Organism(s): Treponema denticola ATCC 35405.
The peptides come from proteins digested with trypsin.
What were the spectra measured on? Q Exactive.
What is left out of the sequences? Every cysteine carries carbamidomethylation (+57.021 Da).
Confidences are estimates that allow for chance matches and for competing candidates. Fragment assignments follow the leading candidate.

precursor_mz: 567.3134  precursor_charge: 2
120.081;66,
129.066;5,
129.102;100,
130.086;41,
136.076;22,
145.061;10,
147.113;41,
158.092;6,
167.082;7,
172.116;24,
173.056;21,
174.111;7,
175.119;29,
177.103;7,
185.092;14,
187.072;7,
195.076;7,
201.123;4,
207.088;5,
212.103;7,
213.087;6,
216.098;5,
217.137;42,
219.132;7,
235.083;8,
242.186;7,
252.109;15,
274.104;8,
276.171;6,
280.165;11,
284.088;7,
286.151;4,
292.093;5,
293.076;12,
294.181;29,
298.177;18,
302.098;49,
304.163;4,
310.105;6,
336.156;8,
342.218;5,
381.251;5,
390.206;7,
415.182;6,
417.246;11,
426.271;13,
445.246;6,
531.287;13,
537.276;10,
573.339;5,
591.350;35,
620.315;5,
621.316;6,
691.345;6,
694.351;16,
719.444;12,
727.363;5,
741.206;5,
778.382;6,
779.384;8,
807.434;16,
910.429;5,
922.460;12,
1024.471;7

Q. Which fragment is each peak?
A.
* 129.10 = y1-18
* 120.08 = F immonium
* 302.10 = b3
* 130.09 = y1-17
* 147.11 = y1
* 591.35 = y5
* 294.18 = y2
* 173.06 = b2
* 298.18 = int(PSI)
* 426.27 = int(IKPS)
* 719.44 = y6
* 280.17 = int(PSI-18)
* 145.06 = a2
* 274.10 = a3
* 284.09 = b3-18
* 445.25 = int(PSIF)
* 276.17 = y2-18
* 415.18 = b4
* 573.34 = y5-18
* 727.36 = b7

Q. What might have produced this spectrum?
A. DGEIKPSIFK
Confidence in the match: secure, 99%
Could also be: none in contention

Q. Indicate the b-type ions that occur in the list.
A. b2, b3, b4 and b7.